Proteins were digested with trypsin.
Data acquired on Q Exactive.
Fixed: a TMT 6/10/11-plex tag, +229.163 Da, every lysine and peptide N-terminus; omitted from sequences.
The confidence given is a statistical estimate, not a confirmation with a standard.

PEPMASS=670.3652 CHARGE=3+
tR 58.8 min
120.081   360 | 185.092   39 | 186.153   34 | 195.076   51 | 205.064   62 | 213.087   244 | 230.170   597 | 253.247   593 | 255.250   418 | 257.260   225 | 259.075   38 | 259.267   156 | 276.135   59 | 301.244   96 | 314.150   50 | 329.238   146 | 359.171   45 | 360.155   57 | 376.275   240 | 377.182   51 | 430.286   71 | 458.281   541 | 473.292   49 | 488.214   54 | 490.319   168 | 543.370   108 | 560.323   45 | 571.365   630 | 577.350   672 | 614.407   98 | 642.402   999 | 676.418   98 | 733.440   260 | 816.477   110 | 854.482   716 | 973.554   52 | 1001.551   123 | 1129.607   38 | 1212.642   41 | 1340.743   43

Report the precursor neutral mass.
Taking the proton mass 1.00728 off the m/z and then multiplying by 3 gives 2008.074 Da.

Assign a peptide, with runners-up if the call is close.
VELAPDFQM(+15.99)GVSNK
Certainty: high, 99%

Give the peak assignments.
120.081 [immonium F] | 185.092 [PD-CO internal] | 205.064 [M(+15.99)G internal] | 213.087 [PD internal] | 230.170 [cleaved tag] | 276.135 [FQ internal] | 301.244 [a1] | 329.238 [b1] | 360.155 [PDF internal] | 376.275 [y1] | 430.286 [a2] | 458.281 [b2] | 473.292 [y2-NH3] | 488.214 [PDFQ internal] | 490.319 [y2] | 543.370 [a3] | 560.323 [y3-NH3] | 571.365 [b3] | 577.350 [y3] | 614.407 [a4] | 642.402 [b4] | 676.418 [y4] | 733.440 [y5] | 816.477 [y6-CH4SO] | 854.482 [b6] | 973.554 [a7] | 1001.551 [b7] | 1129.607 [b8] | 1212.642 [b9-CH4SO]

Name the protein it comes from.
Elongation factor 1-gamma (KIW84_015908, A0A9D5BRZ7, Pisum sativum), residues 28 to 41 (shared; other genes: 1).

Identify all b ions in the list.
b1, b2, b3, b4, b6, b7 and b8.